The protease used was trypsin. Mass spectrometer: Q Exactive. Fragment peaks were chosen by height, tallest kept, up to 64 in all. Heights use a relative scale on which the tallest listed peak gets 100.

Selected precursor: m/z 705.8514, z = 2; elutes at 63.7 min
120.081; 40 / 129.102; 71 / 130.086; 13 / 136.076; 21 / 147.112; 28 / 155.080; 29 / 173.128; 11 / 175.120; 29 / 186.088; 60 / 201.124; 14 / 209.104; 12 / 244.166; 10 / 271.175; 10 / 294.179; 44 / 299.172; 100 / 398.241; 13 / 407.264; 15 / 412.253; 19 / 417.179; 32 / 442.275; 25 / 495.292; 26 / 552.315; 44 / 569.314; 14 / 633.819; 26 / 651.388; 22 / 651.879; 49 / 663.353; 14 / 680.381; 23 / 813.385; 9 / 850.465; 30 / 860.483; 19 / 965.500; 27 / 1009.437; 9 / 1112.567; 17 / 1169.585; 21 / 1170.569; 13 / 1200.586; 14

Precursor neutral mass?
The m/z less the proton mass (1.00728), all multiplied by 2, is 1409.688 Da.

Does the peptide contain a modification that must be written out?
No reportable modification.

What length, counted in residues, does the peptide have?
Its length is 15 residues.

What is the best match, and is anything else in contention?
GSPGFDGIQGPPGPK
Est. probability: 99%

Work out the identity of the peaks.
ion	m/z
y1	147.112
y2	244.166
y4	398.241
y5	495.292
y6	552.315
y7	680.381
y9	850.465
y10	965.500
y11	1112.567
y12	1169.585
y13^2	633.819
y1-18	129.102
y1-17	130.086
y7-17	663.353
internal GIQ	299.172
Imm-F	120.081

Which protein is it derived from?
Collagen alpha-1(VI) chain (Col6a1, D3ZUL3), residues 355 to 369 (not unique: other genes encoding it, 1).

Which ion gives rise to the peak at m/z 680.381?
The ion at m/z 680.381 is y7, corresponding to the last 7 residues (QGPPGPK), charge 1+.